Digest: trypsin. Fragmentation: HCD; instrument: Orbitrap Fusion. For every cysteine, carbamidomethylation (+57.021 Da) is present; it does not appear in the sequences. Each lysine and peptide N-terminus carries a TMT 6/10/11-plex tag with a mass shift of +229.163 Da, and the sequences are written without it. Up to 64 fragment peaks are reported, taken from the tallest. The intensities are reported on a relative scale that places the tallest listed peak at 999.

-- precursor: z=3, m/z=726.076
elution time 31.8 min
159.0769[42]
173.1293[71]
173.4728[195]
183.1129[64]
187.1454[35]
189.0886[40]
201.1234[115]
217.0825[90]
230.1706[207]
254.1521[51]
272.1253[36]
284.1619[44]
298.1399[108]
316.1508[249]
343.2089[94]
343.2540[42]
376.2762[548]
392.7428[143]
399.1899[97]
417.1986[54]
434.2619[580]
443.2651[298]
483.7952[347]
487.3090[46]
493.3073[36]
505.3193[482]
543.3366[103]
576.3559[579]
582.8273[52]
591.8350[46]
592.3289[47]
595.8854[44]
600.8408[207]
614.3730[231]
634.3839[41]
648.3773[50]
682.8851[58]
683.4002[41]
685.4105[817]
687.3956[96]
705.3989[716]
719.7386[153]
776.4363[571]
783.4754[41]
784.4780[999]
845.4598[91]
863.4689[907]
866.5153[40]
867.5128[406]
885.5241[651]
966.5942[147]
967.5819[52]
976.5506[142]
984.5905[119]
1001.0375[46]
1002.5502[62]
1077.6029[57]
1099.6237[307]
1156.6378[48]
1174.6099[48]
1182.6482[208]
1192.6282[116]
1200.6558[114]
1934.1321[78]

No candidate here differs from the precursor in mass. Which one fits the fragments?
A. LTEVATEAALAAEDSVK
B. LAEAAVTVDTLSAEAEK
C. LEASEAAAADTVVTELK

B fits best. Ion matches (b and y): 2 for A, 17 for B and 3 for C.

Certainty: very strong, 99%
Peaks accounted for: 784.48 -> b6; 863.47 -> y6; 685.41 -> b5; 705.40 -> y4; 885.52 -> b7; 576.36 -> y3; 776.44 -> y5; 376.28 -> y1; 505.32 -> y2; 867.51 -> b7-H2O; 1099.62 -> b9; 316.15 -> int. TVD; 614.37 -> b4; 1182.65 -> b10-H2O; 230.17 -> cleaved tag; 966.59 -> b8-H2O; 976.55 -> y7; 984.59 -> b8; 1192.63 -> y9; 201.12 -> int. VT; 298.14 -> int. TVD-H2O; 543.34 -> b3; 687.40 -> y4-H2O; 845.46 -> y6-H2O; 217.08 -> int. DT; 173.13 -> int. VT-CO; 183.11 -> int. VT-H2O; 1077.60 -> y8; 417.20 -> int. TVDT; 1174.61 -> y9-H2O; 487.31 -> y2-H2O; 159.08 -> int. SA; 343.25 -> b1; 189.09 -> int. DT-CO; 272.13 -> int. AEA